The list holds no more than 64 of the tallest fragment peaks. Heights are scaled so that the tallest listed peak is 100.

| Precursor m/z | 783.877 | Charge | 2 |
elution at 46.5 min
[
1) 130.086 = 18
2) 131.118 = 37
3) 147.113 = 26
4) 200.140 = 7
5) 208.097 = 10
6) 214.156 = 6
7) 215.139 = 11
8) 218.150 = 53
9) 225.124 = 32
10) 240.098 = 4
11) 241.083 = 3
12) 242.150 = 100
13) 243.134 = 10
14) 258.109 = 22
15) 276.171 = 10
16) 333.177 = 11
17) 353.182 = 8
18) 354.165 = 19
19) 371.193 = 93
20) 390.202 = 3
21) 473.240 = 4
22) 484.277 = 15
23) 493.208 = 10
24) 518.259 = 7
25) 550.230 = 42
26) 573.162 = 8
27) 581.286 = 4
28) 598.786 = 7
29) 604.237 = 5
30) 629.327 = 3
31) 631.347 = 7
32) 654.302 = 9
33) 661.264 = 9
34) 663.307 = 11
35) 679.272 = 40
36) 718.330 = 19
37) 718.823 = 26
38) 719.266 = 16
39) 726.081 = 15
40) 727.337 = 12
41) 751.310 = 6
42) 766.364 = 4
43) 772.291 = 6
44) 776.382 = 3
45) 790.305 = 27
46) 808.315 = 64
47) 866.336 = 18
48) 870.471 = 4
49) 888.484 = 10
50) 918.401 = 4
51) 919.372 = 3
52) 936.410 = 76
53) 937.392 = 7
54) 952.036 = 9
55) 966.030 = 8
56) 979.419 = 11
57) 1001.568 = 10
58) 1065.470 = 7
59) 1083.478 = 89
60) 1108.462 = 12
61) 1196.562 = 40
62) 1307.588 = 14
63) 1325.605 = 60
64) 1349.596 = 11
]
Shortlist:
#1 LQELFKEEGC[+57.0215]DAK - 0.99
Mods: carbamidomethylation on C10; Chemical formula: C67H107N17O24S; Matched intensity: 84%; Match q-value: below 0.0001; Protein match: ribose-5-phosphate isomerase (KK1_011088, A0A151TXP4); Species: Cajanus cajan; Neutral mass: 1565.739 Da; Order not shown by the fragments: none
What each peak is:
[
1) 130.086 = 18 y1-NH3+
2) 131.118 = 37 ?
3) 147.113 = 26 y1+
4) 200.140 = 7 y2-H2O+
5) 208.097 = 10 ?
6) 214.156 = 6 a2+
7) 215.139 = 11 int EL-CO
8) 218.150 = 53 y2+
9) 225.124 = 32 b2-NH3+
10) 240.098 = 4 int QE-H2O
11) 241.083 = 3 ?
12) 242.150 = 100 b2+
13) 243.134 = 10 int EL
14) 258.109 = 22 int QE
15) 276.171 = 10 int FK
16) 333.177 = 11 y3+
17) 353.182 = 8 b3-H2O+
18) 354.165 = 19 b3-NH3+
19) 371.193 = 93 b3+
20) 390.202 = 3 int ELF
21) 473.240 = 4 ?
22) 484.277 = 15 b4+
23) 493.208 = 10 y4+
24) 518.259 = 7 int QELF
25) 550.230 = 42 y5+
26) 573.162 = 8 ?
27) 581.286 = 4 ?
28) 598.786 = 7 y10++
29) 604.237 = 5 ?
30) 629.327 = 3 ?
31) 631.347 = 7 b5+
32) 654.302 = 9 y11-H2O++
33) 661.264 = 9 y6-H2O+
34) 663.307 = 11 y11++
35) 679.272 = 40 y6+
36) 718.330 = 19 y12-H2O++
37) 718.823 = 26 y12-NH3++
38) 719.266 = 16 ?
39) 726.081 = 15 ?
40) 727.337 = 12 y12++
41) 751.310 = 6 ?
42) 766.364 = 4 ?
43) 772.291 = 6 ?
44) 776.382 = 3 ?
45) 790.305 = 27 y7-H2O+
46) 808.315 = 64 y7+
47) 866.336 = 18 ?
48) 870.471 = 4 b7-H2O+
49) 888.484 = 10 b7+
50) 918.401 = 4 y8-H2O+
51) 919.372 = 3 ?
52) 936.410 = 76 y8+
53) 937.392 = 7 ?
54) 952.036 = 9 ?
55) 966.030 = 8 ?
56) 979.419 = 11 ?
57) 1001.568 = 10 ?
58) 1065.470 = 7 y9-H2O+
59) 1083.478 = 89 y9+
60) 1108.462 = 12 ?
61) 1196.562 = 40 y10+
62) 1307.588 = 14 y11-H2O+
63) 1325.605 = 60 y11+
64) 1349.596 = 11 b11+
]

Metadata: The sample was sourced from Cajanus cajan. Conditions of this sample: material: leaf. Cleaved with trypsin. Which instrument? Q Exactive HF.